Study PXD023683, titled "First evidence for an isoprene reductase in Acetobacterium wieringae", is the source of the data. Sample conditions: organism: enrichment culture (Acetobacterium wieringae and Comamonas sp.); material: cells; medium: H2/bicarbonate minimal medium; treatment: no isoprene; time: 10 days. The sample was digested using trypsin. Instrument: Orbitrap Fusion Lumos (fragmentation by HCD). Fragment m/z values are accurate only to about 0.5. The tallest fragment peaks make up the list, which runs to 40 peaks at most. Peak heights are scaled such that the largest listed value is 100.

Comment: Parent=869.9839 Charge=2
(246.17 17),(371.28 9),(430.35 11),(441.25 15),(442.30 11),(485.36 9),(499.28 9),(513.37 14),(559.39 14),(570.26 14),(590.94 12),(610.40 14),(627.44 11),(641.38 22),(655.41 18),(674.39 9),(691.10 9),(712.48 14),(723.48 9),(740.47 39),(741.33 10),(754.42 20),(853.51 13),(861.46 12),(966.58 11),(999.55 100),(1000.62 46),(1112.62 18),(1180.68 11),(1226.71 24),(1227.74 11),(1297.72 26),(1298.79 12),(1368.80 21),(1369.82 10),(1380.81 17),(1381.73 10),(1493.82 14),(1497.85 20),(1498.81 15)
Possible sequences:
- KIEAANLPEVDEALVK: high
Monoisotopic mass: 1737.9513 Da | Bonds covered: 12 of 15 | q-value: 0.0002 | Order not fixed by the main ion series: K1-I2, P8-E9, V15-K16
Peak annotations:
* 999.55 = y9
* 1000.62 = y9 M+1
* 740.47 = b7
* 1297.72 = y12
* 1226.71 = y11
* 1368.80 = y13
* 1497.85 = y14
* 655.41 = b12^2
* 1112.62 = y10
* 1380.81 = b13
* 246.17 = y2
* 1498.81 = y14 M+1
* 712.48 = a7
* 559.39 = y5
* 610.40 = b6-NH3
* 1493.82 = b14
* 513.37 = b5
* 1298.79 = y12 M+1
* 590.94 = b11^2
* 966.58 = b9
* 442.30 = b4
* 1180.68 = b11
* 1227.74 = y11 M+1
* 430.35 = y4
* 627.44 = b6
* 1369.82 = y13 M+1
* 1381.73 = b13 M+1
* 741.33 = b7 M+1
* 674.39 = y6
* 723.48 = b7-NH3
* 485.36 = a5
* 691.10 = b13^2
* 371.28 = b3